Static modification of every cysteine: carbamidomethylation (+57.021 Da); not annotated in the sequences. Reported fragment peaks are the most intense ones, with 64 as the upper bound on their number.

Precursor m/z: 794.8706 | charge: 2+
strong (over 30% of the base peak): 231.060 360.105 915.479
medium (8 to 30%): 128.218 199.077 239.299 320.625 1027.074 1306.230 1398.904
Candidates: {"DDEVSQPLLNTDDK": "60%"}
Identified fragments:
231.060 → b2
360.105 → b3
915.479 → y8

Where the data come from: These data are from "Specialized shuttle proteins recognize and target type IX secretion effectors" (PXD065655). The sample was sourced from Flavobacterium johnsoniae. Experimental condition: strain: CJ1827 (streptomycin-resistant derivative of ATCC 17061); material: cell lysate; medium: Casitone Yeast Extract (CYE); extract: anti-GFP co-immunoprecipitation after DSSO cross-linking. Proteins were digested with trypsin. The data come from Q Exactive Plus. The software merged each recognised isotope cluster into one peak at charge 1.